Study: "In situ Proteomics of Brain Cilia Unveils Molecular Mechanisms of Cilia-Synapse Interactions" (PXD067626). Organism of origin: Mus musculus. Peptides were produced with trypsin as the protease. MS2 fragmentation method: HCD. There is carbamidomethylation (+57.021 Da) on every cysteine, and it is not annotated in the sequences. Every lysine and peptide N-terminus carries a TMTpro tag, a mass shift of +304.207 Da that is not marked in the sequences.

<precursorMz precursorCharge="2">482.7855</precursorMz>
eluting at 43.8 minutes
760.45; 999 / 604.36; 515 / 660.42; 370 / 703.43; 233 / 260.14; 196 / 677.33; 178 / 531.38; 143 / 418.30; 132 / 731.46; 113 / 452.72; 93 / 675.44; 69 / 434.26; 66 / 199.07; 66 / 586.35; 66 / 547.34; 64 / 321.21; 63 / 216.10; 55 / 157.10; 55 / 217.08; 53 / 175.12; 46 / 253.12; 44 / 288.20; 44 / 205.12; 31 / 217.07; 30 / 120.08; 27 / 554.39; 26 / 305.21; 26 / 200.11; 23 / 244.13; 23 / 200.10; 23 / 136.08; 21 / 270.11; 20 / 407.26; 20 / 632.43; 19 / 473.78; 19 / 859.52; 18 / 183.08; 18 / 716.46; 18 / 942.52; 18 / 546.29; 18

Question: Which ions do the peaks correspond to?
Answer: 205.12: y2 +VS; 434.26: b1 +E; 547.34: b2 +L; 604.36: b3 +G; 703.43: b4 +V; 760.45: b5 +G; 859.52: b6 +V; 244.13: y3-H2O; 586.35: b3-H2O; 675.44: a4; 473.78: precursor-H2O++; 157.10: int. GV; 305.21: intact tag

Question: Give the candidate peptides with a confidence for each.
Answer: ELGVGVS (98%)

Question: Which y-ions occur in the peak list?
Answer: y2.

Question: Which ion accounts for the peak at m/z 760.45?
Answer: m/z 760.45 is due to b5, that is, the first 5 residues (ELGVG), charge 1+.

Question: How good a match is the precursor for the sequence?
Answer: Calculated m/z: 482.7854; error: +0.3 ppm.

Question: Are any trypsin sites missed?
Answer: None were missed.